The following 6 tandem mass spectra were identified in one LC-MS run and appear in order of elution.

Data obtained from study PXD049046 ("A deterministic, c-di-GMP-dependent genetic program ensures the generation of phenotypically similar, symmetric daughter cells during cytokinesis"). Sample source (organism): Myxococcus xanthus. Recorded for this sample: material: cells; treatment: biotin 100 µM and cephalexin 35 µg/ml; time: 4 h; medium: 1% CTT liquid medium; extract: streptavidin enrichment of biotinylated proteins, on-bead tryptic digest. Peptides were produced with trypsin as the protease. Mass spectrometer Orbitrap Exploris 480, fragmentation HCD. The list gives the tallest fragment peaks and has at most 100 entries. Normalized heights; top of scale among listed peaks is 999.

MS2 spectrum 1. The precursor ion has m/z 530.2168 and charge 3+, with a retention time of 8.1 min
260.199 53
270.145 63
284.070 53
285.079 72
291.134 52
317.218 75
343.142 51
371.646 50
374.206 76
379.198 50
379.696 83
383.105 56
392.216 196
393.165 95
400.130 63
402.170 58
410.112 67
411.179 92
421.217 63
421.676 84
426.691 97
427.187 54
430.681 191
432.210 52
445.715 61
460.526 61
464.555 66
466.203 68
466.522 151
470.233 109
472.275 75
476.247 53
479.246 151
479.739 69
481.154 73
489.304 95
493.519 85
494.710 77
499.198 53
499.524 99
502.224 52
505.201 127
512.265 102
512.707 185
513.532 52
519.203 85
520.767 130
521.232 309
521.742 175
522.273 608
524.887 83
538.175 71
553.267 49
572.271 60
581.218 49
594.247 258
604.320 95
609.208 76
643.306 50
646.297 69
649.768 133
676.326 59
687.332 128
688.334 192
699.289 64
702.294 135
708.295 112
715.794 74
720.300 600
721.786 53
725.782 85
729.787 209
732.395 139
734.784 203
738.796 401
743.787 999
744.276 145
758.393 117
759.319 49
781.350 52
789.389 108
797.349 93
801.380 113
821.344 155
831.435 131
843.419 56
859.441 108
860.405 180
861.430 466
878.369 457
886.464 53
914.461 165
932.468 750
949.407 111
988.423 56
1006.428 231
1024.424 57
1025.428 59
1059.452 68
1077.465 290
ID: ASDQYGDAC[+57.0215]EKC[+57.0215]GK (confidence 90%)
Elemental formula: C62H97N19O26S2; Precursor mass error: -0.5 ppm; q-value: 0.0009; Neutral mass: 1587.629 Da
Peak assignments:
* 426.691 = y7^2+
* 594.247 = y10^2+
* 649.768 = y11-NH3^2+
* 715.794 = y12^2+
* 1024.424 = y9
* 1025.428 = y9 isotope

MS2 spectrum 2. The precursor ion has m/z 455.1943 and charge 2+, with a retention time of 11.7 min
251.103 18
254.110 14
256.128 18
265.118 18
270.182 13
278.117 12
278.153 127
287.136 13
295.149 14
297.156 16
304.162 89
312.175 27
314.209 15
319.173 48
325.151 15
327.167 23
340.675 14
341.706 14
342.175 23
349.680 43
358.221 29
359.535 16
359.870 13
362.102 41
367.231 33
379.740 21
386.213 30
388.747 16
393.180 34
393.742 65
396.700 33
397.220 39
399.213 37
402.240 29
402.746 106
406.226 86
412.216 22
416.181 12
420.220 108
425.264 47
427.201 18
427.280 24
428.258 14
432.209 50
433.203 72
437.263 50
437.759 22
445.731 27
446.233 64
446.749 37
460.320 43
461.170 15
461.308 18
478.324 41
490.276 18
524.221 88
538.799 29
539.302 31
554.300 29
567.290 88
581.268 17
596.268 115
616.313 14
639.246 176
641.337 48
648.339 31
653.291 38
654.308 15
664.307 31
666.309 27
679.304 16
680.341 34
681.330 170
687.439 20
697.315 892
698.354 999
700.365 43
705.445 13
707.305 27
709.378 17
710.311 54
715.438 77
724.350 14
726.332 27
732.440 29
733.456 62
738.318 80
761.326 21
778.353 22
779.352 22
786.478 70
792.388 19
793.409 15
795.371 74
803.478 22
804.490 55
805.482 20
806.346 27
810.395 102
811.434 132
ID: GNVDMDMK (confidence 90%)
Elemental formula: C35H60N10O14S2; Precursor mass error: +0.9 ppm; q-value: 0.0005; Neutral mass: 908.374 Da
Peak assignments:
* 254.110 = b3-NH3
* 278.153 = y2
* 393.180 = y3
* 524.221 = y4
* 639.246 = y5
* 738.318 = y6
Looks chimeric with: VIGSELHR/2 at m/z 455.76, with b3 270.182, y2 312.175, y3 425.264, y5 641.337, y6 698.354

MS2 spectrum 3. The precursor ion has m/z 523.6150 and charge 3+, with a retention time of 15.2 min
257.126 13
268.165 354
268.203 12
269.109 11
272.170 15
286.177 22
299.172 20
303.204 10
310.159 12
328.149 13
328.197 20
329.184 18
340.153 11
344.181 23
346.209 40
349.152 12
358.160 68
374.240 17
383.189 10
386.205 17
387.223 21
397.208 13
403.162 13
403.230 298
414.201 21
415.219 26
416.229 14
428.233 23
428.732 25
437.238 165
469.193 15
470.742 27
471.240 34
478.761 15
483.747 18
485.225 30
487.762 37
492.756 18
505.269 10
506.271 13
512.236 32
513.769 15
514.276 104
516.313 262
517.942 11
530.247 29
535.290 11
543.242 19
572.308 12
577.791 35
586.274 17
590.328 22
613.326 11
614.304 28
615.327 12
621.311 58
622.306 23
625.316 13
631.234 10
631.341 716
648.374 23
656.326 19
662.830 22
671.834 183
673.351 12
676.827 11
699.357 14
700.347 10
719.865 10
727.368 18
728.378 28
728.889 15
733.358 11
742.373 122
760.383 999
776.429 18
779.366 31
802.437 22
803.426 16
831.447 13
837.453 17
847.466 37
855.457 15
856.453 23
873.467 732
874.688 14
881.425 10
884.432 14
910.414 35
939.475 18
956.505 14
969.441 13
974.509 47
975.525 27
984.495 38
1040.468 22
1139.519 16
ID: LITSGASHEAVEAVGK (confidence 90%)
Elemental formula: C67H113N19O24; Precursor mass error: +1.6 ppm; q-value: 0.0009; Neutral mass: 1567.823 Da
Peak assignments:
* 286.177 = y3-NH3
* 303.204 = y3
* 328.197 = y7-H2O^2+
* 374.240 = y4
* 513.769 = y10^2+
* 517.942 = p-NH3^3+
* 577.791 = y12^2+
* 621.311 = y13^2+
* 662.830 = y14-H2O^2+
* 671.834 = y14^2+
* 719.865 = y15-NH3^2+
* 728.378 = y15^2+
* 802.437 = y8
* 939.475 = y9
Looks chimeric with: ATLEDLGQAK/2 at m/z 523.28, with y3 346.209, y4 403.230, b4 415.219, y5 516.313, b5 530.247, y6 631.341, y7 760.383, y8 873.467

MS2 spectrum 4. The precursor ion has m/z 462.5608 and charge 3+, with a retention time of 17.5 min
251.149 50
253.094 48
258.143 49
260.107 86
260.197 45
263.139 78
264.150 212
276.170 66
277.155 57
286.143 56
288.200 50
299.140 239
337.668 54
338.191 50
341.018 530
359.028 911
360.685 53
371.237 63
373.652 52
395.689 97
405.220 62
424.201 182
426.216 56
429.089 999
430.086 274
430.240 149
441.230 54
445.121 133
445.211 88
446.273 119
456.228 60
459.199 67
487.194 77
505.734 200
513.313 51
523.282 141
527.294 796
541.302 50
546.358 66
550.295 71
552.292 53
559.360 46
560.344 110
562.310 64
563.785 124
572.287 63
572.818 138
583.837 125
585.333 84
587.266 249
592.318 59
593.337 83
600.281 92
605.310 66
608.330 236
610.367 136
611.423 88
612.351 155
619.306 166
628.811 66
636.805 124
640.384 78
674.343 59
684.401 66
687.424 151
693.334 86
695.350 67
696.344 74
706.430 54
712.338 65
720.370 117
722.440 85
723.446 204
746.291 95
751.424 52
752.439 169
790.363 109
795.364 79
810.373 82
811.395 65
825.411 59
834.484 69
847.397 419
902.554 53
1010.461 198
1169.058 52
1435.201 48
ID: MQSFDHLPPTGR (confidence 90%)
Elemental formula: C60H92N18O18S; Precursor mass error: +3.5 ppm; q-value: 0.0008; Neutral mass: 1384.661 Da
Peak assignments:
* 260.107 = b2
* 264.150 = y5^2+
* 373.652 = b6^2+
* 430.240 = y4
* 527.294 = y5
* 563.785 = y10^2+
* 619.306 = y11-NH3^2+
* 640.384 = y6
* 693.334 = p^2+
* 746.291 = b6

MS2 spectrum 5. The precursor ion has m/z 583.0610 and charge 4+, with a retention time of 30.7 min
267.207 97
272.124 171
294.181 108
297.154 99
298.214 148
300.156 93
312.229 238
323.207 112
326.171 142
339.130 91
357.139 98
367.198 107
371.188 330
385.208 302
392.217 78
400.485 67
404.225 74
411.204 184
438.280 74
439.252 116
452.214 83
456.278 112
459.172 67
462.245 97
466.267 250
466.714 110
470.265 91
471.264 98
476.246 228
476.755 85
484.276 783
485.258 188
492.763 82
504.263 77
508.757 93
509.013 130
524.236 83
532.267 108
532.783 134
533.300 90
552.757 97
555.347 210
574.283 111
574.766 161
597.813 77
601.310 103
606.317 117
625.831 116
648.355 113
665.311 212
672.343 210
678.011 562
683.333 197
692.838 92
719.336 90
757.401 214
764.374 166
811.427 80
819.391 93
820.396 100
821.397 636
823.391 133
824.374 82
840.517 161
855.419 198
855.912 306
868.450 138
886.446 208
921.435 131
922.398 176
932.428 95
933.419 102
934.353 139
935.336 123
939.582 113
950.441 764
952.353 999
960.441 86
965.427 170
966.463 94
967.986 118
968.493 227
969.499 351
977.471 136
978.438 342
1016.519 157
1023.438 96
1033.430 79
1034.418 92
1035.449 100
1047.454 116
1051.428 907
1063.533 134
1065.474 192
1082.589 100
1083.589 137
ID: IALPPKPEVYGTIEGVM[+15.9949]SHFK (confidence 99%)
Elemental formula: C108H169N25O30S; Precursor mass error: -1.7 ppm; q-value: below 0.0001; Neutral mass: 2328.215 Da
Peak assignments:
* 294.181 = y2
* 298.214 = b3
* 300.156 = internal IEG
* 323.207 = internal PPK
* 326.171 = internal PEV
* 411.204 = y7^2+
* 466.714 = y8-H2O^2+
* 532.267 = y9^2+
* 574.283 = y10-NH3^2+
* 601.310 = y5-CH4SO
* 665.311 = y5
* 678.011 = y18^3+
* 692.838 = y12^2+
* 757.401 = y7-CH4SO
* 764.374 = y6
* 821.397 = y7
* 855.419 = y15^2+
* 886.446 = y8-CH4SO
* 932.428 = y8-H2O
* 933.419 = y8-NH3
* 950.441 = y8
* 967.986 = y17^2+
* 968.493 = y17^2+ isotope
* 1016.519 = y18^2+
* 1063.533 = y9

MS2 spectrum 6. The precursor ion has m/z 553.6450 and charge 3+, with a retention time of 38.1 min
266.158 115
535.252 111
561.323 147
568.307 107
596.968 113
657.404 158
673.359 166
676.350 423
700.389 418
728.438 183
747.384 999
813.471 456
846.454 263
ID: IKDITELVADALETK (confidence 90%)
Elemental formula: C73H127N17O26; Precursor mass error: -0.4 ppm; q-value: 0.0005; Neutral mass: 1657.913 Da
Peak assignments:
* 561.323 = y5
* 676.350 = y6
* 700.389 = b6
* 747.384 = y7
* 813.471 = b7
* 846.454 = y8